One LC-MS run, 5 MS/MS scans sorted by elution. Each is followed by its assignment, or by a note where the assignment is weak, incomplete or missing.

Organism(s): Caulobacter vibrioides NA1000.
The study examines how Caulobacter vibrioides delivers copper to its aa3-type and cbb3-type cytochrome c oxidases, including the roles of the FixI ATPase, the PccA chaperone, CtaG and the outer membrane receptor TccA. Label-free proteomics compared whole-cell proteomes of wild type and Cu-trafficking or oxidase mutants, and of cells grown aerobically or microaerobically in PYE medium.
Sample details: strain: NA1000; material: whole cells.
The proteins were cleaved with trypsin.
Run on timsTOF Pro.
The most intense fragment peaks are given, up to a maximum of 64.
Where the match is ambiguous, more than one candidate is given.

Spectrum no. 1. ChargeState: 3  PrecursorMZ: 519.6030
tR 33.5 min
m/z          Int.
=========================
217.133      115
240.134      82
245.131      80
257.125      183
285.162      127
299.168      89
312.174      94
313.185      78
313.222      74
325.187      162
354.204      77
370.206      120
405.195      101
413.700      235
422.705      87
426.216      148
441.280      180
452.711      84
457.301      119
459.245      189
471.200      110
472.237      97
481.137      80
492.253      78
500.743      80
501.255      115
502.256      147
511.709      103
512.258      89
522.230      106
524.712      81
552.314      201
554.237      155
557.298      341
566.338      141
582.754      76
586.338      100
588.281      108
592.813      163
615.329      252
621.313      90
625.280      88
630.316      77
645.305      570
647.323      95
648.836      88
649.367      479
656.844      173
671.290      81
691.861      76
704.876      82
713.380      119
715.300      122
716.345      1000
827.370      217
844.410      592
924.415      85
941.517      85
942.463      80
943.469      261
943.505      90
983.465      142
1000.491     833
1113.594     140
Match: MIAGALGVQAGEFHR [99%]
Annotated peaks:
716.345,y6
1000.491,y9
844.410,y7
645.305,y5
557.298,y10²⁺
943.469,y8
413.700,y7-H2O²⁺
827.370,y7-NH3
459.245,y3
257.125,QAG internal
656.844,y13²⁺
592.813,y11²⁺
426.216,b5-H2O
983.465,y9-NH3
1113.594,y10
713.380,y14²⁺
217.133,a2
471.200,GEFH internal
588.281,y4
472.237,y8²⁺
312.174,y2
621.313,y12²⁺
299.168,VQA internal
422.705,y7²⁺
704.876,y14-NH3²⁺
245.131,b2
500.743,y9²⁺
313.185,IAGA internal
691.861,b14²⁺

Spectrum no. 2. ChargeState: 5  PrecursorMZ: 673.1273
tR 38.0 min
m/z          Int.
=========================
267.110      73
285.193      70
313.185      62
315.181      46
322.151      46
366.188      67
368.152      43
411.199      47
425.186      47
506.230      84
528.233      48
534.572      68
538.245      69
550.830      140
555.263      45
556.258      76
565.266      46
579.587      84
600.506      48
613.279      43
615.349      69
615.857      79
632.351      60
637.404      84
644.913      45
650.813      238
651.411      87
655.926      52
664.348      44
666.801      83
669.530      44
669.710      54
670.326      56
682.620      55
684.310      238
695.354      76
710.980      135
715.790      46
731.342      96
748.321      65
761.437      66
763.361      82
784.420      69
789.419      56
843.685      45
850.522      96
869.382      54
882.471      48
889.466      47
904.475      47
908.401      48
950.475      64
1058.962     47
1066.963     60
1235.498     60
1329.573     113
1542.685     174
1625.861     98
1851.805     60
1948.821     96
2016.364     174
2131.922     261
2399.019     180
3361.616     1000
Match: AAGIKPLQALHEPSPDHGPNTGQHSHEGDHAR [90%]
Annotated peaks:
3361.616,prec
684.310,y6
2399.019,y22
1542.685,y14
550.830,b11²⁺
1625.861,b16
1948.821,y18
850.522,b9
651.411,b7
579.587,y16³⁺
285.193,a4
615.349,b12²⁺
538.245,y5-NH3
366.188,y3-NH3
950.475,b19-NH3²⁺
313.185,b4
1851.805,y17
1066.963,y20²⁺
908.401,y8
555.263,y5
669.530,prec-H2O⁵⁺

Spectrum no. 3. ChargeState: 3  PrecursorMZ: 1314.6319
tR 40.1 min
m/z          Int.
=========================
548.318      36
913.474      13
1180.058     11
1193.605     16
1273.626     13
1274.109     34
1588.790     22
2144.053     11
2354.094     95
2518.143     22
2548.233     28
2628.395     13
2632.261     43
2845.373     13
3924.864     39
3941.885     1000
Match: TVIDVNRDPSGASLYPGQATTELC(+57.02)PTTTFDGEPLYR [60%]
Annotated peaks:
3941.885,prec
2354.094,y21
548.318,y4
1588.790,b15
1193.605,b23²⁺
2845.373,b27
913.474,b8
1273.626,b24²⁺
2144.053,b21

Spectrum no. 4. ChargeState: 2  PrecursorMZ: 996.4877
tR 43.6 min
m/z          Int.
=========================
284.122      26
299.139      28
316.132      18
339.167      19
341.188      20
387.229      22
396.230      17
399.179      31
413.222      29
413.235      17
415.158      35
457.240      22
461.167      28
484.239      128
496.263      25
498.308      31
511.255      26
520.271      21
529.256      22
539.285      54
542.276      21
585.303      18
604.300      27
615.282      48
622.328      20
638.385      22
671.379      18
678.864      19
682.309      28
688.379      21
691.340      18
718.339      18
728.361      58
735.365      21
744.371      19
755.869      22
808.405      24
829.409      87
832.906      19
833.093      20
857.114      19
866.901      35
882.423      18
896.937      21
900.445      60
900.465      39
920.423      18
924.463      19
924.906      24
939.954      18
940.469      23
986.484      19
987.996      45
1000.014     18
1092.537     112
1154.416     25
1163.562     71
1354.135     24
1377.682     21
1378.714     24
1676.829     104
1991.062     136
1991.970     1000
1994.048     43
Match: LSDPAMLTAPFC(+57.02)YLAGHK [99%]
Annotated peaks:
1991.970,prec
484.239,b5
1092.537,y9
1676.829,y15
829.409,b8
1163.562,y10
900.445,b9
728.361,b7
615.282,b6
987.996,prec-NH3²⁺
413.222,PAML internal
284.122,DPA internal
1377.682,y12
688.379,y6
341.188,y3
585.303,PAMLTA internal
882.423,b9-H2O
939.954,y17²⁺

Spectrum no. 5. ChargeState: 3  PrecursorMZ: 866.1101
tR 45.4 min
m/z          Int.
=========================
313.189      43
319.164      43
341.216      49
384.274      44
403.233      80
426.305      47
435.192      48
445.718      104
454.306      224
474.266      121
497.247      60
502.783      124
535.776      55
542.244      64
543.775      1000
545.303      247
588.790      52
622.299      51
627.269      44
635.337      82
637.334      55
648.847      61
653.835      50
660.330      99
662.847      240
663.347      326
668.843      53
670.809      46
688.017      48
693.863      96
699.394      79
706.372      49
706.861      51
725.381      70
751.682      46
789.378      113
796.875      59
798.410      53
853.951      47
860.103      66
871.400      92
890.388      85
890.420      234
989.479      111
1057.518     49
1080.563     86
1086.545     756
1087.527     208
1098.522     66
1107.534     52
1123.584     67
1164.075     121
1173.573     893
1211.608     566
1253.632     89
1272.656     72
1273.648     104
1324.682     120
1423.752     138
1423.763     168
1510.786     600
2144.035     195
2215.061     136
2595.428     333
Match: GVLIAPFHNMMLVSPVTEDAAIDR [99%]
Annotated peaks:
543.775,y10²⁺
1173.573,y11
1086.545,y10
1510.786,b14
1211.608,b11
663.347,b12²⁺ M+1
545.303,y5
662.847,b12²⁺
890.420,y8
454.306,b5
1423.763,b13
474.266,y4
1164.075,y21²⁺
1324.682,b12
789.378,y7
989.479,y9
445.718,y8²⁺
1273.648,y12 M+1
660.330,y6
1080.563,b10
403.233,y3
1272.656,y12
1098.522,y20-H2O²⁺
860.103,prec-H2O³⁺
542.244,PVTED internal
1107.534,y20²⁺
653.835,b12-H2O²⁺
426.305,a5
853.951,b16²⁺
627.269,PFHNM internal